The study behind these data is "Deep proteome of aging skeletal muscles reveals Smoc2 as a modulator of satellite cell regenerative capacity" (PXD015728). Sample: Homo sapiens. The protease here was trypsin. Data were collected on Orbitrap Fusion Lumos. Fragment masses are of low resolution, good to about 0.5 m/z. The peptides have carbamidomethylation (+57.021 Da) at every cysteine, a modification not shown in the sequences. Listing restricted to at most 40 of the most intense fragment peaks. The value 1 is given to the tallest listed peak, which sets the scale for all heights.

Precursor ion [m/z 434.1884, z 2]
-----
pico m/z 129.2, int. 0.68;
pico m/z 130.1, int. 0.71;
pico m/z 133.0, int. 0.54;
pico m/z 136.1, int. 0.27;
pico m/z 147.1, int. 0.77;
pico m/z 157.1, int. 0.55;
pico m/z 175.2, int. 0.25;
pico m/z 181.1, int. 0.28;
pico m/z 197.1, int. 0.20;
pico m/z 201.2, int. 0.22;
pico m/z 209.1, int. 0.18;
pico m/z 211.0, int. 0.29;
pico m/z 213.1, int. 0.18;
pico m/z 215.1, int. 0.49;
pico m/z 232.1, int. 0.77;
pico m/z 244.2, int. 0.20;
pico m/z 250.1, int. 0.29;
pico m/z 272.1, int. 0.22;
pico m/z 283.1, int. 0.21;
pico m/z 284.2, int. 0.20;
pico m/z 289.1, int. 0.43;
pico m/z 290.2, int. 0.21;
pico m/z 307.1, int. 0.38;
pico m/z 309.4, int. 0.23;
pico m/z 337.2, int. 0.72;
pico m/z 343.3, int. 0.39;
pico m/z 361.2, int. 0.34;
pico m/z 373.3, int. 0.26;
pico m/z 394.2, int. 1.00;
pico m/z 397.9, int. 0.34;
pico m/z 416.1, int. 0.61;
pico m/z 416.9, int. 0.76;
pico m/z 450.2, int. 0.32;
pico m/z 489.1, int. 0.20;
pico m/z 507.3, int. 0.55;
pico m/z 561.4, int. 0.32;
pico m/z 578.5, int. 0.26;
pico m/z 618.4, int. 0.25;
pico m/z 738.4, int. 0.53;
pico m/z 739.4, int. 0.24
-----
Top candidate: CEAISCK
Assignment confidence: 99%
Modifications: only the fixed ones | Intensity explained: 30% | Bonds covered: 5 of 6 | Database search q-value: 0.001 | Protein's organism: Homo sapiens | Precursor neutral mass: 866.362 Da | Order not fixed by the main ion series: C1-E2
Peak identities:
mz,ion
129.2,y1-18
133.0,a1
147.1,y1
272.1,b2-18
307.1,y2
361.2,b3
394.2,y3
507.3,y4
578.5,y5